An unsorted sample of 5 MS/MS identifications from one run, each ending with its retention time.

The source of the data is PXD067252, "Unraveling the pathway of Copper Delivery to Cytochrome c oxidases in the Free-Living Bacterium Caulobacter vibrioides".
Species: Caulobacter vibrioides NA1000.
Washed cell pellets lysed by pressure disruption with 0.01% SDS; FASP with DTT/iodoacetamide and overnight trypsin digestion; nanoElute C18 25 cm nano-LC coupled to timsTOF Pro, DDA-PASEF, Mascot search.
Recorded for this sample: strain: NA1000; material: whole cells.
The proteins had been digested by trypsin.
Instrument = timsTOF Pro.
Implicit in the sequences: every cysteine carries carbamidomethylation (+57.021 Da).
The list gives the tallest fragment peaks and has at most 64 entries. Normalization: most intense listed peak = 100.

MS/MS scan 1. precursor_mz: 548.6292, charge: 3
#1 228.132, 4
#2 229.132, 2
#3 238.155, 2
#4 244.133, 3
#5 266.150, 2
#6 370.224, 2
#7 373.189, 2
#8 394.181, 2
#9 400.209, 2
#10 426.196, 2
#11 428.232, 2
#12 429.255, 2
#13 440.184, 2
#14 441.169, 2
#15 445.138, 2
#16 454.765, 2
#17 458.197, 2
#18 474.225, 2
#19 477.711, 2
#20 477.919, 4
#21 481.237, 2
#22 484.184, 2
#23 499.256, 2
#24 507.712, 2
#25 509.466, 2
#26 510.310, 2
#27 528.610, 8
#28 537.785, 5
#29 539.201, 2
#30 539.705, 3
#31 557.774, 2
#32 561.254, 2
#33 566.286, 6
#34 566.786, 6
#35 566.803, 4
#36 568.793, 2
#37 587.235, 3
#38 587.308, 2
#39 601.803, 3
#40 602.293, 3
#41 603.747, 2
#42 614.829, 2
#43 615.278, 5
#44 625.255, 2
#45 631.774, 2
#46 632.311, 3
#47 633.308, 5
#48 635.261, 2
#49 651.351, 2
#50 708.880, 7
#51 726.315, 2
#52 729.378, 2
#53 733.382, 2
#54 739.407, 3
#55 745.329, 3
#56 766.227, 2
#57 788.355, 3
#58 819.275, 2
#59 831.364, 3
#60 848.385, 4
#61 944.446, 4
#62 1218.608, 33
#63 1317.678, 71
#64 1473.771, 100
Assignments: 632.311 y5 | 848.385 y7 | 481.237 y8^2+ | 537.785 y9^2+ | 566.286 y10^2+ | 1218.608 y11 | 1317.678 y12 | 708.880 y13^2+ | 1473.771 y14 | 228.132 b3 | 428.232 y3-H2O | 615.278 y5-NH3 | 831.364 y7-NH3 | 944.446 y8-NH3 | 557.774 y10-NH3^2+ | 458.197 GERD internal | 566.786 y10^2+ isotope
Match: AVGVVSGLLSEGERDR
Probability correct: 0.99
Alternatives: none
Retention time: 35.2 min

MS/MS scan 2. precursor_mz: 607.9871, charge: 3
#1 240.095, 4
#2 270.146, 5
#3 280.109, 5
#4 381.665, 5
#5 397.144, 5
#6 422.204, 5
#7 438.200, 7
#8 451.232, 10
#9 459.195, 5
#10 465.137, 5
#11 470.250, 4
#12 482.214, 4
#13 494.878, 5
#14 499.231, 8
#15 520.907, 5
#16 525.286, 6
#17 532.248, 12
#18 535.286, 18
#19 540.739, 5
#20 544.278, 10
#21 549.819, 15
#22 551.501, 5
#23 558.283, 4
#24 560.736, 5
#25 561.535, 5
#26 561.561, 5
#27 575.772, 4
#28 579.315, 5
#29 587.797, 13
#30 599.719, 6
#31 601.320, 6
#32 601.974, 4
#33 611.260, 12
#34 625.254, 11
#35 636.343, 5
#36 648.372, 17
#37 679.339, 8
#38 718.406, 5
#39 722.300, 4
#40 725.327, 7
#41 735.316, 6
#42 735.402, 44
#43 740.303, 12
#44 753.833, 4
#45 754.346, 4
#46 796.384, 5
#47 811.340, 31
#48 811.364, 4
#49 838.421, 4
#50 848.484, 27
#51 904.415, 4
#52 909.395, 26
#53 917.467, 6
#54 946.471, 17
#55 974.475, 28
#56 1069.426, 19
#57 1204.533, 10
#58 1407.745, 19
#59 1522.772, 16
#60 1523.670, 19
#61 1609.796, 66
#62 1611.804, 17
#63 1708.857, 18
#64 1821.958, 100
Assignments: 535.286 y5 | 648.372 y6 | 735.402 y7 | 848.484 y8 | 549.819 y10^2+ | 1407.745 y13 | 1522.772 y14 | 1609.796 y15 | 1708.857 y16 | 974.475 b9 | 544.278 b10^2+ | 587.797 b11^2+ | 796.384 y15-H2O^2+ | 946.471 a9 | 601.974 p-H2O^3+ | 1821.958 p
Match: LVSDHGDLHLSISATTR
Probability correct: 0.99
Alternatives: none
Retention time: 30.5 min

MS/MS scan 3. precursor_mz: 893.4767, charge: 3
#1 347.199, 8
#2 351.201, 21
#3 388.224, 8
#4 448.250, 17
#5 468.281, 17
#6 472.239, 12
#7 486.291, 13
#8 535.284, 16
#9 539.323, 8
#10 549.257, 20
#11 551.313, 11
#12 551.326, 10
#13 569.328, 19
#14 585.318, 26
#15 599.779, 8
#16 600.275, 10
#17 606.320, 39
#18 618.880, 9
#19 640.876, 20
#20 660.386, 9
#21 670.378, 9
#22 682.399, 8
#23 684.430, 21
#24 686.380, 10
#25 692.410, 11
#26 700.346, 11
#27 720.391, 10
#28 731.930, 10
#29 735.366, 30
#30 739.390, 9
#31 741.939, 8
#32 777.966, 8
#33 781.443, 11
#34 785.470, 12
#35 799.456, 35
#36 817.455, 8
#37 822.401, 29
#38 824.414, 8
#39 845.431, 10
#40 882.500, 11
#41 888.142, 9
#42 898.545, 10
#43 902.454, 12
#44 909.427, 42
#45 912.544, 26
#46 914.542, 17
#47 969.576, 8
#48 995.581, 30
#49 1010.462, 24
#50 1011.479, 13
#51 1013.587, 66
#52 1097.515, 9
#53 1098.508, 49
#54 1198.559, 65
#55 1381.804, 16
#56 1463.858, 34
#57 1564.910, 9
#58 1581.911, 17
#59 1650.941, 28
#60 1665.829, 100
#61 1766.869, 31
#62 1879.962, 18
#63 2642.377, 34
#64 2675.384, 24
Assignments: 347.199 y3 | 448.250 y4 | 535.284 y5 | 606.320 y6 | 735.366 y7 | 822.401 y8 | 909.427 y9 | 1010.462 y10 | 1097.515 y11 | 549.257 y11^2+ | 1198.559 y12 | 599.779 y12^2+ | 1665.829 y17 | 1766.869 y18 | 1879.962 y19 | 472.239 b4 | 585.318 b5 | 686.380 b6 | 799.456 b7 | 912.544 b8 | 1013.587 b9 | 640.876 b12^2+ | 1381.804 b13 | 1581.911 b15 | 824.414 y17-H2O^2+ | 781.443 b7-H2O | 995.581 b9-H2O | 682.399 b13-H2O^2+ | 1463.858 b14-NH3 | 731.930 b14-H2O^2+ | 1564.910 b15-NH3 | 1650.941 b16-H2O | 468.281 PGLTV internal | 569.328 PGLTVT internal | 600.275 y12^2+ isotope
Match: DIKDLTILTPGLTVTSTSSEASTTAR
Probability correct: 0.99
Alternatives: none
Retention time: 41.7 min

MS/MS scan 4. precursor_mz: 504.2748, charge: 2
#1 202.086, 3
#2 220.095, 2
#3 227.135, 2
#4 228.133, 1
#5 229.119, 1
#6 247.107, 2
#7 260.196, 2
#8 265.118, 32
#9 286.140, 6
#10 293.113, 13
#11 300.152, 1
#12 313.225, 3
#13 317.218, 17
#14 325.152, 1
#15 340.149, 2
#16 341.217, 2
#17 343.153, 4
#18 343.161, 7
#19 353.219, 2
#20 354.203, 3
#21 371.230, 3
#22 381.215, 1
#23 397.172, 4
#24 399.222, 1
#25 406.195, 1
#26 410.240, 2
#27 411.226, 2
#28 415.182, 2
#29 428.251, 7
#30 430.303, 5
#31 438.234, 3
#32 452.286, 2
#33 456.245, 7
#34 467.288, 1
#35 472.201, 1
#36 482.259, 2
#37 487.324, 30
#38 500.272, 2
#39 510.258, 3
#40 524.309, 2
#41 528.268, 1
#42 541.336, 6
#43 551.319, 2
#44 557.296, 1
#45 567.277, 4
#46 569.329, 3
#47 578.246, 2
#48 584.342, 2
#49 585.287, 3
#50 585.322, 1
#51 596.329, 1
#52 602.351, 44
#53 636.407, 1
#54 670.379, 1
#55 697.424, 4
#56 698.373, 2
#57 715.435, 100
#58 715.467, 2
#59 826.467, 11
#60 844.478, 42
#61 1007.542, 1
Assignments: 260.196 y2 | 317.218 y3 | 430.303 y4 | 487.324 y5 | 602.351 y6 | 715.435 y7 | 844.478 y8 | 293.113 b2 | 406.195 b3 | 578.246 b5 | 584.342 y6-H2O | 585.322 y6-NH3 | 697.424 y7-H2O | 826.467 y8-H2O | 265.118 a2 | 1007.542 p | 228.133 GLG internal | 229.119 LD internal | 286.140 LDG internal | 341.217 GLGL internal | 343.161 DGLG internal | 399.222 LDGL internal | 415.182 ELDG internal
Match: YELDGLGLK
Probability correct: 0.99
Alternatives: none
Retention time: 36.2 min

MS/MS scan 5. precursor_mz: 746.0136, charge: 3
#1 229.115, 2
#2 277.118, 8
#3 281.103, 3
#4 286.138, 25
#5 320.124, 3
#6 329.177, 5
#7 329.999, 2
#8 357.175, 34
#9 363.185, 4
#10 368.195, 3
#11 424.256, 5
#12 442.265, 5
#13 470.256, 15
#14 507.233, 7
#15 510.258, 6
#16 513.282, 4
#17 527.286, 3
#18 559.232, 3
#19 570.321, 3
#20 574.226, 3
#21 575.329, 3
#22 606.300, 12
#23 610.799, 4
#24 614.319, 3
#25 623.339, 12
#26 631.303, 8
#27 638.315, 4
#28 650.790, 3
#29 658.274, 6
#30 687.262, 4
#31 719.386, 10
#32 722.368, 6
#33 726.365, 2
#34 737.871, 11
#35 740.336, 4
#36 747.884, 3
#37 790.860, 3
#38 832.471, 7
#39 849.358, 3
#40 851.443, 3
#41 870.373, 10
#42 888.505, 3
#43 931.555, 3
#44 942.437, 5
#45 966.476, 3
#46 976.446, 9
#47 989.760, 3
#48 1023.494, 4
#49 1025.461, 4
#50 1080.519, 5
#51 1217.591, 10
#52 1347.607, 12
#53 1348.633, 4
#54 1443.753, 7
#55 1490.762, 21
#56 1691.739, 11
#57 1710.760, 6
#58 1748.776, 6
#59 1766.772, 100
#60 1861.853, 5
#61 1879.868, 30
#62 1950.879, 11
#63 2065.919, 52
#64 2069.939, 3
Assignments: 363.185 y3 | 510.258 y4 | 623.339 y5 | 851.443 y7 | 966.476 y8 | 1023.494 y9 | 1080.519 y10 | 1217.591 y11 | 1348.633 y12 | 740.336 y13^2+ | 790.860 y14^2+ | 1766.772 y16 | 1879.868 y17 | 1950.879 y18 | 2065.919 y19 | 286.138 b3 | 357.175 b4 | 470.256 b5 | 527.286 b6 | 1691.739 y15-H2O | 1748.776 y16-H2O | 1861.853 y17-H2O | 638.315 b7-H2O | 442.265 a5 | 277.118 FE internal
Match: GLDAIGETMMHGGDIDLFESK
Probability correct: 0.99
Alternatives: none
Retention time: 43.6 min